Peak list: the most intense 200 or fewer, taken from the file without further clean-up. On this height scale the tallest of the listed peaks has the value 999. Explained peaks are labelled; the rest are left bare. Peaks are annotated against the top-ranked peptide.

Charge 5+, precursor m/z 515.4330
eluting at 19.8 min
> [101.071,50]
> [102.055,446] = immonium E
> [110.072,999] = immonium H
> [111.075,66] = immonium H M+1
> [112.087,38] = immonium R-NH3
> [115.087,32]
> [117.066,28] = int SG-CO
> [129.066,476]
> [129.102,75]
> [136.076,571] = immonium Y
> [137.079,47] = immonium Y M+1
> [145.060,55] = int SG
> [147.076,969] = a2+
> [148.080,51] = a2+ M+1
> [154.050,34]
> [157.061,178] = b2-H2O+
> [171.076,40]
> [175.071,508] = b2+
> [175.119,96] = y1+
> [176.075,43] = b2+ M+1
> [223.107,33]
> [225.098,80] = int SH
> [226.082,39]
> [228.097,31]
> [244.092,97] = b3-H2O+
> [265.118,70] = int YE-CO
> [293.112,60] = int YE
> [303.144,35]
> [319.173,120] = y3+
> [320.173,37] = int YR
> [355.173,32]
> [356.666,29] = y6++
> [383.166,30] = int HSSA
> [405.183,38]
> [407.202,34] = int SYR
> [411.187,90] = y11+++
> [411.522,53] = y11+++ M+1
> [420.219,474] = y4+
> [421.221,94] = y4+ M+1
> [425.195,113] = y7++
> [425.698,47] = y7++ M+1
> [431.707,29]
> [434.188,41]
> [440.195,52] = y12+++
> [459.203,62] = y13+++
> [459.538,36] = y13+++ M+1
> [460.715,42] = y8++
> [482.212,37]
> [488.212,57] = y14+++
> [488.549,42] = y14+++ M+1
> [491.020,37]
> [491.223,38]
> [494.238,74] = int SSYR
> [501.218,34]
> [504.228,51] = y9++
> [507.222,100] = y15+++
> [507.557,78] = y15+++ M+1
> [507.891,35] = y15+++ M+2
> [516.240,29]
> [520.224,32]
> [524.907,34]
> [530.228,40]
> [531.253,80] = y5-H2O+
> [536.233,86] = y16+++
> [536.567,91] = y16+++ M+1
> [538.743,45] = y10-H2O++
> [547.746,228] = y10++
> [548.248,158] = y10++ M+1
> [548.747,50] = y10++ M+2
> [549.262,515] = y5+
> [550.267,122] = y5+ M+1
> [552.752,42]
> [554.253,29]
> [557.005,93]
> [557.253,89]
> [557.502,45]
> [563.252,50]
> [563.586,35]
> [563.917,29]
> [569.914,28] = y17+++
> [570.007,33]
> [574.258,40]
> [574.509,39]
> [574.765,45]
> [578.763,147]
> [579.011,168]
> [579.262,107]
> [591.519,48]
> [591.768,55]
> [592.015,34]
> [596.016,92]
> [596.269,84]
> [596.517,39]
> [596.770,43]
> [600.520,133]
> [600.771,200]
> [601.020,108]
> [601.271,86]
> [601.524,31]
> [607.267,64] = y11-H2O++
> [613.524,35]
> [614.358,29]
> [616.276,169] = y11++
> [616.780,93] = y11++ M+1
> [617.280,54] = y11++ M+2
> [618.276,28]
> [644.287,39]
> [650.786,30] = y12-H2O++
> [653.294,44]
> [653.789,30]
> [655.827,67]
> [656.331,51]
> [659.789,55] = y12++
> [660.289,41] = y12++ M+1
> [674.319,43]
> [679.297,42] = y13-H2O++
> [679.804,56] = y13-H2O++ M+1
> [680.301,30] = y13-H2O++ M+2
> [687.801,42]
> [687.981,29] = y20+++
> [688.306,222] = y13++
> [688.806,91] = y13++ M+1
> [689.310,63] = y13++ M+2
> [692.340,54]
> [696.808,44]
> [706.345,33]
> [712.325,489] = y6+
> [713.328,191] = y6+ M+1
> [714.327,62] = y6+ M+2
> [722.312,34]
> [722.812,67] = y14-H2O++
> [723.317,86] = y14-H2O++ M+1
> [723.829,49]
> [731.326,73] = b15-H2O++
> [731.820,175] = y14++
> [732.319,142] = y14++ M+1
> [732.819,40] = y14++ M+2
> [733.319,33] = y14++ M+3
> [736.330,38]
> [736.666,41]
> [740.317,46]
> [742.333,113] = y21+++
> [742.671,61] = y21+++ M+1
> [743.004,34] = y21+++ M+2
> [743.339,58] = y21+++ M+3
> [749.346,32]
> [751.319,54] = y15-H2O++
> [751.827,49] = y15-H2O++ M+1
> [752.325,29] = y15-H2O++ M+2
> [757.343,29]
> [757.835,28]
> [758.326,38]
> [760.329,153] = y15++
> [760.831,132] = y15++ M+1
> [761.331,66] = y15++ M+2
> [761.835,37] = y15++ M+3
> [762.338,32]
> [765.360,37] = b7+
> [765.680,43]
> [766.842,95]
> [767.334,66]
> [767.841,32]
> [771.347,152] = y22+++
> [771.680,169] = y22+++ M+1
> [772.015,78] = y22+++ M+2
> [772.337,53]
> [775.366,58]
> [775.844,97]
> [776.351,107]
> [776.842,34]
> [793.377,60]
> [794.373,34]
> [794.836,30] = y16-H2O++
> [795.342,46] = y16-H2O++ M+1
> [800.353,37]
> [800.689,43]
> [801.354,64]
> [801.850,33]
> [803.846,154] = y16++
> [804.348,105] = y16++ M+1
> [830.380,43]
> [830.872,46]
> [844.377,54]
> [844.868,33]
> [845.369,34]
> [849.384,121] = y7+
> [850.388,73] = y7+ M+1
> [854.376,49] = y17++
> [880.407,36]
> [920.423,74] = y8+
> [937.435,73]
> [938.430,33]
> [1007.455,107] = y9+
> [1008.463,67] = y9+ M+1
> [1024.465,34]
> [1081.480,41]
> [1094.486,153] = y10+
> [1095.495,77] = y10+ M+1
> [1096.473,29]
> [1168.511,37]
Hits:
  SSSSYRPTTSGSGSHSSAHYETGSR, 99%
Mods: none
Precursor error: +4.3 ppm
Bond coverage: 21 of 24
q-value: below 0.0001
Protein match: QKR58E-1 (qkr58E-1, O44435)
Position in protein: 356-380
Organism: Drosophila melanogaster
Measured neutral mass: 2572.129 Da

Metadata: This sample is of Drosophila melanogaster origin. The digesting enzyme was trypsin. Which instrument and fragmentation? Q Exactive and HCD.